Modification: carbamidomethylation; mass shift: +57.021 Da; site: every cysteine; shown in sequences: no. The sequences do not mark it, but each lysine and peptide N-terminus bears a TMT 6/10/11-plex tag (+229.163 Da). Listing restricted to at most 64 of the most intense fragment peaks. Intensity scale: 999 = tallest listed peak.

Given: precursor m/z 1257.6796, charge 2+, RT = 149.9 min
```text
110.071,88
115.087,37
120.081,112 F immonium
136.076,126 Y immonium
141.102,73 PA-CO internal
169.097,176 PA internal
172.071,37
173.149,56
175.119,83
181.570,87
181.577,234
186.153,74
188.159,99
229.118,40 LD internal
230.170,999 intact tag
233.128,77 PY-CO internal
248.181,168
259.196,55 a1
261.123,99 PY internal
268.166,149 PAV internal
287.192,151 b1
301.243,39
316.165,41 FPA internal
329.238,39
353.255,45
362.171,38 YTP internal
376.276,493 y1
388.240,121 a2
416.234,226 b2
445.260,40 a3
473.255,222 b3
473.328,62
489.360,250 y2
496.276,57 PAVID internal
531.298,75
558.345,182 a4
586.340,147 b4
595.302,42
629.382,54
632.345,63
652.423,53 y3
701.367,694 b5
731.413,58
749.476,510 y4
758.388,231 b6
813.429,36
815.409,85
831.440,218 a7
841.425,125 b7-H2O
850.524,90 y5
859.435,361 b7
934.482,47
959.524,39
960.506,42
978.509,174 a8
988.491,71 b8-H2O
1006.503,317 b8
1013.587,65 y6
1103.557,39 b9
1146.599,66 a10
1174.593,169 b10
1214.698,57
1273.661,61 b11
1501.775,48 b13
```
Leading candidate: GEGLDGTFPAVIDYTPYLK, 0.99
Precursor error: -0.5 ppm
Explained intensity: 80%
Cleavages seen: 17 of 18
Neutral mass: 2513.345 Da
Residues the ladder does not order: I12-D13

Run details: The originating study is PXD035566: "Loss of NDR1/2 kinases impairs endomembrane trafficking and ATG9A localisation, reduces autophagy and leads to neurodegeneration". Species: Mus musculus. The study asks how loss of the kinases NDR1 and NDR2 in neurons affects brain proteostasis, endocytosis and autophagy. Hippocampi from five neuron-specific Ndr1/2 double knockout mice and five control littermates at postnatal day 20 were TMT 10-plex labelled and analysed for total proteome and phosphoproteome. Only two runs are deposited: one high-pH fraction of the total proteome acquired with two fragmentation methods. Conditions of this sample: strain: C57BL/6J background; material: hippocampus; time: postnatal day 20; extract: total proteome (phospho-enrichment flow-through), high-pH reversed-phase fraction; tmt mix: 5 control and 5 Ndr1/2 double knockout hippocampi; fraction: high-pH fraction 4. The protein sample was treated with trypsin for digestion. Spectra were acquired by HCD fragmentation; the instrument was Orbitrap Eclipse.